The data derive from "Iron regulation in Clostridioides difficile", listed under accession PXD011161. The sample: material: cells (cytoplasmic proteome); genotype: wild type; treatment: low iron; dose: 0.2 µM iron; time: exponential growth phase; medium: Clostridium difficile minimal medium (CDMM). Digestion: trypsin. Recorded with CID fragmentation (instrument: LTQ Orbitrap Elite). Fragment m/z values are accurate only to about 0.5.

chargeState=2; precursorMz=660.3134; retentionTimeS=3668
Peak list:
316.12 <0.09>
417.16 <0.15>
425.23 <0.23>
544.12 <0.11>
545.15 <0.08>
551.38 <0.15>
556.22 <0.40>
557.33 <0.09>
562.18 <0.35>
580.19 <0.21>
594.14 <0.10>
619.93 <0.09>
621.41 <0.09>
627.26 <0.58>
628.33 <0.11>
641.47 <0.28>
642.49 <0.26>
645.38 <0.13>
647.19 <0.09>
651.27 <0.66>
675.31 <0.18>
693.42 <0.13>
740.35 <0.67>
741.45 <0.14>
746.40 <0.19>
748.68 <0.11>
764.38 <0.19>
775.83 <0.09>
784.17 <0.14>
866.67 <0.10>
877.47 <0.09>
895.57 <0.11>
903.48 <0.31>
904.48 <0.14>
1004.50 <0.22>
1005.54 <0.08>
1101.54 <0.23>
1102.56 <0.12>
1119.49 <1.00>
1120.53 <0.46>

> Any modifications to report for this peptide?
The answer is no.

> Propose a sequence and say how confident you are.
{"SIDTYIAMYDK": "99%"}

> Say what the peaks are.
y3: 425.23
y4: 556.22
y5: 627.26
y6: 740.35
y7: 903.48
y8: 1004.50
y9: 1119.49
b3: 316.12
b4: 417.16
b5: 580.19
b6: 693.42
b7: 764.38
b5-H2O: 562.18
b6-H2O: 675.31
b7-H2O: 746.40
b8-H2O: 877.47
p-H2O²⁺: 651.27
y4 13C: 557.33
y5 13C: 628.33
y6 13C: 741.45
y7 13C: 904.48
y8 13C: 1005.54
y9 13C: 1120.53

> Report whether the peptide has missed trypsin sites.
It has none.

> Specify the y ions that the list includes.
y3, y4, y5, y6, y7, y8 and y9.

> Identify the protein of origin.
SPOR domain-containing protein (KRQ00_003633, A0A9P4DBA7), residues 787 to 797 (not unique: other genes encoding it, 7).